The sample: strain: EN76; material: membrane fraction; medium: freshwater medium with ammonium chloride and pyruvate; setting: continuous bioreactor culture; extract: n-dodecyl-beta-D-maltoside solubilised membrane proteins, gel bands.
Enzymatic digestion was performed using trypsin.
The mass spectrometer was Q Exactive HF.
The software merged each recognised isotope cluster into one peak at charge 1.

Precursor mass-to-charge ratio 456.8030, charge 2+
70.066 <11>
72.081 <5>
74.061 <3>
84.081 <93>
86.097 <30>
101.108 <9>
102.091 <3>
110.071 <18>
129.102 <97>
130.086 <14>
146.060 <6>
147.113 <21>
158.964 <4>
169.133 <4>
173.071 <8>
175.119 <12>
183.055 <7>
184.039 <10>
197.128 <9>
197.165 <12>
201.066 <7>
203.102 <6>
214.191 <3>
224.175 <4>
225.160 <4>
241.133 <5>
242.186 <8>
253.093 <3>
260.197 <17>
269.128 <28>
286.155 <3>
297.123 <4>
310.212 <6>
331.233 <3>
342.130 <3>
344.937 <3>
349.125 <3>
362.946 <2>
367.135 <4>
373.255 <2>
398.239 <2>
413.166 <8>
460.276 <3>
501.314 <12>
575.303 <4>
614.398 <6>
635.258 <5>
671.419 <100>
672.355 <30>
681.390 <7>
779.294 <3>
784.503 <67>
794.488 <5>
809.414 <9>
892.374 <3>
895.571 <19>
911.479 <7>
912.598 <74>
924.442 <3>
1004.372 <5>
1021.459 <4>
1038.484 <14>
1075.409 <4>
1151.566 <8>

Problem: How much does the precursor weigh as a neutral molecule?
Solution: The calculation (m/z − 1.00728) × 2 returns 911.591 Da.

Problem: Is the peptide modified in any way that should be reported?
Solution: Modifications to report: none.

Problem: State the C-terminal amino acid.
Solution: Arginine, written R.

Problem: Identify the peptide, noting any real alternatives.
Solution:
  KLGLQVVR (99%)

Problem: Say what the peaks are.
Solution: Imm-V 72.081, Imm-K-NH3 84.081, Imm-L/I 86.097, a1 101.108, y1 175.119, a2 214.191, b2-H2O 224.175, b2-NH3 225.160, b2 242.186, y3 373.255, internal GLQV 398.239, y4 501.314, y5 614.398, y6 671.419, y7 784.503, prec 912.598